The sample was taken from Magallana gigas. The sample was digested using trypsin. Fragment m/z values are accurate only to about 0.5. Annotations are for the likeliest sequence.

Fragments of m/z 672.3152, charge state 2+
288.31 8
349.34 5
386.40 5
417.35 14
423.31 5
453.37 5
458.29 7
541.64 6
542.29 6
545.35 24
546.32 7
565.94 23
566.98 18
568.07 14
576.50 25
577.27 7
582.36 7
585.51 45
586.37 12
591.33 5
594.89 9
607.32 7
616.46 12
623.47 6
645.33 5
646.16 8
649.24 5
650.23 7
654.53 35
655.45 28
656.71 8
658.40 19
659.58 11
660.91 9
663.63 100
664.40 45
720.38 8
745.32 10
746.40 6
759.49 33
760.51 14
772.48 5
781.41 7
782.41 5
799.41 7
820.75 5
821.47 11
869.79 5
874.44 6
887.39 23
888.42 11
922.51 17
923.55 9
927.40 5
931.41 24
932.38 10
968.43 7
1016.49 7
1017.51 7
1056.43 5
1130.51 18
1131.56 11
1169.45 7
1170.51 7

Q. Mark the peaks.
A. 288.31 y2 | 417.35 y3 | 545.35 y4 | 658.40 y5 | 759.49 y6 | 922.51 y7 | 585.51 y9(2+) | 799.41 b7 | 927.40 b8 | 1056.43 b9 | 576.50 y9-18(2+) | 781.41 b7-18 | 663.63 precursor-18(2+) | 546.32 y4 M+1 | 760.51 y6 M+1 | 923.55 y7 M+1

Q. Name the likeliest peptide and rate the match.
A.
1. SSSC(+57.02)YTLQELR | 99%

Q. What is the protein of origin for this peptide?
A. Ran-GTPase activating protein 1 C-terminal domain-containing protein (A0A8W8LFC7), residues 139 to 149; number of other genes with the same peptide: 2.

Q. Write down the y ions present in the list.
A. y2, y3, y4, y5, y6, y7 and y9.